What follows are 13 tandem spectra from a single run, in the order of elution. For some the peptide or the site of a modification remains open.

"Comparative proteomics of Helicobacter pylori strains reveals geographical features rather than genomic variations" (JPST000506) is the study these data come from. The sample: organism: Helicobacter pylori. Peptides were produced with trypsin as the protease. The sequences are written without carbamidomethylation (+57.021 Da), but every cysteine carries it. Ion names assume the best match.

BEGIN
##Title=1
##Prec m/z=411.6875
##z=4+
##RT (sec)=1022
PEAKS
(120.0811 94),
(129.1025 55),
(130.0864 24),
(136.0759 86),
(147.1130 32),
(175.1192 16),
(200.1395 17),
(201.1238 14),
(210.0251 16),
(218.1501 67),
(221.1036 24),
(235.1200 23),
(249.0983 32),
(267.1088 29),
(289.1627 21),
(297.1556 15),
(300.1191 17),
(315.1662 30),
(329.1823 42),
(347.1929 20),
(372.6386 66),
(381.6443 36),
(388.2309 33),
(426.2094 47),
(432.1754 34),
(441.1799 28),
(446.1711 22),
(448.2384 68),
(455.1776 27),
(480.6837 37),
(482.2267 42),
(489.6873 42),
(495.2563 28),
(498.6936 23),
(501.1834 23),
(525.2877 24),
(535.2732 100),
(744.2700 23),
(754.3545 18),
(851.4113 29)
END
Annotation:
y1: 147.1130
y2: 218.1501
y3: 347.1929
y4: 448.2384
y5: 535.2732
b2: 267.1088
b6^2: 381.6443
b7^2: 455.1776
b8^2: 498.6936
y1-H2O: 129.1025
y1-NH3: 130.0864
y2-H2O: 200.1395
y2-NH3: 201.1238
y3-H2O: 329.1823
b2-H2O: 249.0983
b4-H2O: 501.1834
b6-H2O: 744.2700
b6-H2O^2: 372.6386
b7-H2O^2: 446.1711
b8-H2O^2: 489.6873
imm(F): 120.0811
Candidate: EHN(+0.98)HENFSISTEAK
Assignment confidence: more likely than not
Not ruled out: EHNHEN(+0.98)FSISTEAK [less likely]
Localization is not certain.

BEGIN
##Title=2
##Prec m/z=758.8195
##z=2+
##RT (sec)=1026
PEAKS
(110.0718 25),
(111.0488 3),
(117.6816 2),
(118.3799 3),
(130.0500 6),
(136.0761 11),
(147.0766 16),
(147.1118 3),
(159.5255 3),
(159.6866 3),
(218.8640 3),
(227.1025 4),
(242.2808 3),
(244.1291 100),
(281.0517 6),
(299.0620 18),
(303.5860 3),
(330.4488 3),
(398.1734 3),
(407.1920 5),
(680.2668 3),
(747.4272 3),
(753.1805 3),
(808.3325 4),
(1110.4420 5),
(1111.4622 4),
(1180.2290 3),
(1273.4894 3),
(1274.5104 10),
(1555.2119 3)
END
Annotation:
y1: 147.0766
y2: 244.1291
y3: 407.1920
b5: 680.2668
b6: 808.3325
b9: 1110.4420
y1-NH3: 130.0500
y2-NH3: 227.1025
imm(H): 110.0718
imm(Y): 136.0761
Candidate: HYYTDQSSQYPQ
Assignment confidence: highly likely
Not ruled out: none
Modified residues: none; Explained intensity: 68%

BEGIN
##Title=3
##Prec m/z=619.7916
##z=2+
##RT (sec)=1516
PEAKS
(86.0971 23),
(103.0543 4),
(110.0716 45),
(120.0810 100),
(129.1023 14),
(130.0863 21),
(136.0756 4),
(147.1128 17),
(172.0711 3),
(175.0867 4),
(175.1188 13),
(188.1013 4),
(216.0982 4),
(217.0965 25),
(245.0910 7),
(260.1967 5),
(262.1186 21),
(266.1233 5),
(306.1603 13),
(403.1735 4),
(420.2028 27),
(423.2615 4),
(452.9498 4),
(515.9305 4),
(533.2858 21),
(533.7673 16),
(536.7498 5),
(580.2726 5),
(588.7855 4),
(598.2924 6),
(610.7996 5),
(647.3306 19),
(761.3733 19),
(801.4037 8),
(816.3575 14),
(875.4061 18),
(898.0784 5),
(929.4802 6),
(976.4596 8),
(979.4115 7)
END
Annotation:
y1: 175.1188
y2: 306.1603
y3: 420.2028
y4: 533.2858
y5: 647.3306
y6: 761.3733
y8: 976.4596
b2: 262.1186
y3-NH3: 403.1735
y9-H2O^2: 536.7498
b2-NH3: 245.0910
internal NT-CO: 188.1013
internal NT: 216.0982
imm(L/I): 86.0971
imm(F): 120.0810
Candidate: FNTNNNINMR at M+1
Assignment confidence: almost certain
Not ruled out: none
Modified residues: none; Explained intensity: 53%

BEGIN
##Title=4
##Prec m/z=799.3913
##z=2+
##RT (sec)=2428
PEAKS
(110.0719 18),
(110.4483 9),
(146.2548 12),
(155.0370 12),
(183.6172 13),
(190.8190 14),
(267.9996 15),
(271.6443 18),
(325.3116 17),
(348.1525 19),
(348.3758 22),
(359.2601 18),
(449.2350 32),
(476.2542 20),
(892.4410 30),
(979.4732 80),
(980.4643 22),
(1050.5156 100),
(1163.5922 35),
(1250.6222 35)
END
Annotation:
y4: 449.2350
y8: 892.4410
y9: 979.4732
y10: 1050.5156
y11: 1163.5922
y12: 1250.6222
b3: 348.1525
Candidate: VTM(+15.99)SLASINTN(+0.98)SNTK
Assignment confidence: more likely than not
Not ruled out: VTM(+15.99)SLASIN(+0.98)TNSNTK [less likely]
Localization is not certain.
Taxon: Helicobacter pylori

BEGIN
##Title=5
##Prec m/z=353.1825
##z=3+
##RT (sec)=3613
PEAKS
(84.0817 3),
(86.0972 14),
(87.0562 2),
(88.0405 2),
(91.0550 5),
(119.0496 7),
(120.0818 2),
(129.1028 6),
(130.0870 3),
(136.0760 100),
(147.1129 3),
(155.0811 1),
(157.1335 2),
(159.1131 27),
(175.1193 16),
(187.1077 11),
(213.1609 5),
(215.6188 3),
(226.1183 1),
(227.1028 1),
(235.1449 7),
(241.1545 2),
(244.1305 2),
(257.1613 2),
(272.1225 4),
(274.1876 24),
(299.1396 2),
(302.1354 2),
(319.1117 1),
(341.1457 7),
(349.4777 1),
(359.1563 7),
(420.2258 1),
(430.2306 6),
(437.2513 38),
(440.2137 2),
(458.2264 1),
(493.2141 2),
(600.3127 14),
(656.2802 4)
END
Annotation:
y1: 175.1193
y2: 274.1876
y3: 437.2513
y4: 600.3127
b2: 187.1077
b3: 302.1354
b4: 359.1563
b5: 458.2264
y2-NH3: 257.1613
y3-NH3: 420.2258
b4-H2O: 341.1457
b5-H2O: 440.2137
a2: 159.1131
a5: 430.2306
internal VDG: 272.1225
imm(D): 88.0405
imm(Y): 136.0760
Candidate: SVDGVYYVR
Assignment confidence: almost certain
Not ruled out: none
Modified residues: none; Explained intensity: 77%

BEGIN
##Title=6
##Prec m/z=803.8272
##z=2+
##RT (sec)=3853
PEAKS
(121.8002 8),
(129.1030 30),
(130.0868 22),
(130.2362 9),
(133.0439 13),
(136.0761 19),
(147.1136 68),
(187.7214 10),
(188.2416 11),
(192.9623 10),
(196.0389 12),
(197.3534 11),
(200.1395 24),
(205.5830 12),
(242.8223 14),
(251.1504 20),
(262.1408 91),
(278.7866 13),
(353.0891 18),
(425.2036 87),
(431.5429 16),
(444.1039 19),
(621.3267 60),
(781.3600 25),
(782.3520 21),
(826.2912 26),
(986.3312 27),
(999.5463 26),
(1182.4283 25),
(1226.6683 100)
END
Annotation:
y1: 147.1136
y2: 262.1408
y3: 425.2036
y5: 621.3267
y6: 781.3600
b7: 826.2912
b8: 986.3312
y1-H2O: 129.1030
y1-NH3: 130.0868
a1: 133.0439
imm(Y): 136.0761
Candidate: CGTCLN(-17.03)HCPVYDK
Assignment confidence: less likely
Not ruled out: none

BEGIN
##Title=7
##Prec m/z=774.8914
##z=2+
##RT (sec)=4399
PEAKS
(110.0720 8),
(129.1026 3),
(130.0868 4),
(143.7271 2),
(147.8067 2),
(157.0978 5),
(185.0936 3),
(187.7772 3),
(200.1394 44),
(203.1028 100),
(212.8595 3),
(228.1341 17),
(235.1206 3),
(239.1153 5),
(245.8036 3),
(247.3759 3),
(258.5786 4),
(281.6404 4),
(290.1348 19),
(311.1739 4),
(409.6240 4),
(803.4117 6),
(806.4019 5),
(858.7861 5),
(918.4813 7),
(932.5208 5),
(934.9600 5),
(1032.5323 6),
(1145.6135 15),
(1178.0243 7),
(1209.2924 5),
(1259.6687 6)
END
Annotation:
y2: 203.1028
y3: 290.1348
b2: 228.1341
b8: 918.4813
b9: 1032.5323
b10: 1145.6135
b11: 1259.6687
y2-H2O: 185.0936
b3-H2O: 311.1739
a2: 200.1394
internal PH: 235.1206
imm(H): 110.0720
Candidate: NITQPHNLNLNSPS
Assignment confidence: highly likely
Not ruled out: none
Modified residues: none; Explained intensity: 73%; Taxon: Helicobacter pylori

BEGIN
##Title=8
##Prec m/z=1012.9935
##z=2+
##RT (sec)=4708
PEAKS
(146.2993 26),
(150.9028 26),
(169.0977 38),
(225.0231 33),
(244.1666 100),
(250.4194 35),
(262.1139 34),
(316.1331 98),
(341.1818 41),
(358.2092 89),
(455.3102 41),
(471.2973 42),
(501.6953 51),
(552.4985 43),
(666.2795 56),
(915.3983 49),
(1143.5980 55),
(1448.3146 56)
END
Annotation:
y2: 244.1666
y3: 358.2092
y4: 471.2973
b6: 666.2795
y3-NH3: 341.1818
Candidate: EDGVQHKEDCLEIINPK at M+1
Assignment confidence: highly likely
Not ruled out: none
Modified residues: only the fixed ones; Explained intensity: 36%; Taxon: Helicobacter pylori

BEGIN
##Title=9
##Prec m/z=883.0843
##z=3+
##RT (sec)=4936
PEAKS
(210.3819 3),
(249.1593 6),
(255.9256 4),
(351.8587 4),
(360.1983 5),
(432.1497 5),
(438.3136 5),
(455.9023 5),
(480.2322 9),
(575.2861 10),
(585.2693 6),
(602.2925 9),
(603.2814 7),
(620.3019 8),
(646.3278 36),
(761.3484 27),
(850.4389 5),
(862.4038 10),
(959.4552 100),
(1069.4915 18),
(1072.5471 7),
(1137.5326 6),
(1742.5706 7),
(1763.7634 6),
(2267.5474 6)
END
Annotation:
y3: 360.1983
y5: 575.2861
y6: 646.3278
y7: 761.3484
y8: 862.4038
y9: 959.4552
y9^2: 480.2322
y10: 1072.5471
b6: 620.3019
y11-NH3^2: 585.2693
b6-H2O: 602.2925
b6-NH3: 603.2814
a2: 249.1593
Candidate: YLGNATPAENGGNTTNLPTN(+0.98)ATNNAR
Assignment confidence: highly likely
Not ruled out: none
Modified residues: deamidation on N20; Explained intensity: 77%; Taxon: Helicobacter pylori

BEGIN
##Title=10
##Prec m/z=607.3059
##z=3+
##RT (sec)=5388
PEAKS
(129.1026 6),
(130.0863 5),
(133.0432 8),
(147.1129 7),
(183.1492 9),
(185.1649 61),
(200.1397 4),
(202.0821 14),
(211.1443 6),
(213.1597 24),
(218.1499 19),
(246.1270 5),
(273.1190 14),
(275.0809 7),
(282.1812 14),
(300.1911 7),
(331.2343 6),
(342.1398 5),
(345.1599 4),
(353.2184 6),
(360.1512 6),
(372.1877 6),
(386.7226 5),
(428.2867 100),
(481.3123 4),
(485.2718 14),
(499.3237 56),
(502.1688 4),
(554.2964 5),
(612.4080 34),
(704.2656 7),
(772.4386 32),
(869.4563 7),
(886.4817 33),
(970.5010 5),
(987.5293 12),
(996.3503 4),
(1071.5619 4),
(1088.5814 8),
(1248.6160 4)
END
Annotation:
y1: 147.1129
y8: 1088.5814
y9: 1248.6160
b3: 372.1877
b4: 485.2718
y1-H2O: 129.1026
y1-NH3: 130.0863
b5-H2O: 554.2964
imm(C(cam)): 133.0432
Candidate: DQKISCFYQN(+0.98)KLFK
Assignment confidence: more likely than not
Not ruled out: DQKISCFYQ(+0.98)NKLFK [less likely]
Localization is not certain.

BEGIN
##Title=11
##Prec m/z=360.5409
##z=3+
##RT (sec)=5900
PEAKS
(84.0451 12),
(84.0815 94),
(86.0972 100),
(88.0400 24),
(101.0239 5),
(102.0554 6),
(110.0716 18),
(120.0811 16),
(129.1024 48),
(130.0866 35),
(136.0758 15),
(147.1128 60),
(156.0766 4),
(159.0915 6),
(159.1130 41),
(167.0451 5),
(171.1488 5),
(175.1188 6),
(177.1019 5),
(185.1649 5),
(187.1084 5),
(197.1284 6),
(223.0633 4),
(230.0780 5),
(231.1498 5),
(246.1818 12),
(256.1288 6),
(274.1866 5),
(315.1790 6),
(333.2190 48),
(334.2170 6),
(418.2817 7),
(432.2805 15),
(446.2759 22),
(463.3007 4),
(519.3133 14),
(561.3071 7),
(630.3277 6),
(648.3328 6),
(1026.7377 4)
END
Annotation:
y1: 147.1128
y2: 246.1818
y3: 333.2190
y4: 432.2805
y5: 519.3133
b4: 446.2759
b5: 561.3071
b6: 648.3328
y1-H2O: 129.1024
y1-NH3: 130.0866
b3-H2O: 315.1790
b6-H2O: 630.3277
a4: 418.2817
internal SV-CO: 159.1130
internal SV: 187.1084
imm(K-NH3): 84.0815
imm(L/I): 86.0972
imm(D): 88.0400
imm(F): 120.0811
Candidate: KGFLDSVSVK
Assignment confidence: almost certain
Not ruled out: none
Modified residues: none; Explained intensity: 81%; Taxon: Helicobacter pylori

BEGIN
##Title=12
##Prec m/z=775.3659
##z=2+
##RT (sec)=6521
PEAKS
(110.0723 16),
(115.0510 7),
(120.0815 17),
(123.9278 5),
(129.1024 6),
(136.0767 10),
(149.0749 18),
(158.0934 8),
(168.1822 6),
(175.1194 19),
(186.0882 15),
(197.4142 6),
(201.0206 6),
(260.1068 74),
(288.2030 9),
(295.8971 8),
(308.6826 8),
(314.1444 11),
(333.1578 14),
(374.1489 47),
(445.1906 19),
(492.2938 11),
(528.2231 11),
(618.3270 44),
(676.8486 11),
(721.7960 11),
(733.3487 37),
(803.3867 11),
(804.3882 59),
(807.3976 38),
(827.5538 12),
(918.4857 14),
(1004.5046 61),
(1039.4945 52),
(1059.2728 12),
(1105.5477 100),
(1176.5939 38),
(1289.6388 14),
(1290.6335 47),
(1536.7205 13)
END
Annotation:
y1: 175.1194
y5: 618.3270
y6: 733.3487
y7: 804.3882
y9: 1004.5046
y10: 1105.5477
y11: 1176.5939
y12: 1290.6335
b2: 260.1068
b3: 374.1489
b4: 445.1906
y1-NH3: 158.0934
b5-H2O: 528.2231
internal NA: 186.0882
internal QNA: 314.1444
Candidate: MQNATSLADSLNQ(+0.98)R
Assignment confidence: about even
Not ruled out: MQNATSLADSLN(+0.98)QR [less likely]
Localization is not certain.

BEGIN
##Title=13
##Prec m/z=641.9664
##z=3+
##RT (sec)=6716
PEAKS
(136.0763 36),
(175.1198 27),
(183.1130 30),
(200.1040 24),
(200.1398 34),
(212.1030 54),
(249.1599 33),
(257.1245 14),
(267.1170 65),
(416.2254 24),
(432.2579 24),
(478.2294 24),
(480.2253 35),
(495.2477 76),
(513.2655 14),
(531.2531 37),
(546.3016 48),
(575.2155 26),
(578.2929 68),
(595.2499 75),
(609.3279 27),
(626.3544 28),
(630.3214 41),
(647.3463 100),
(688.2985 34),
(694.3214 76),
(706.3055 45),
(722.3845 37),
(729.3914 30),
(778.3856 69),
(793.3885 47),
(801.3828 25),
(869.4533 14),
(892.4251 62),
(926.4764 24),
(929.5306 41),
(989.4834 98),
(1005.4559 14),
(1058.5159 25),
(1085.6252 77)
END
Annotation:
y1: 175.1198
y4: 432.2579
y5: 546.3016
y6: 647.3463
y7: 778.3856
y8: 892.4251
y9: 989.4834
y9^2: 495.2477
b7: 706.3055
y6-NH3: 630.3214
b2-H2O: 183.1130
b7-H2O: 688.2985
b8-H2O: 801.3828
internal PN: 212.1030
Candidate: LSM(+15.99)TDAAIDPNMTNSGLR at M+1
Assignment confidence: highly likely
Not ruled out: none
Modified residues: oxidation on M3; Explained intensity: 44%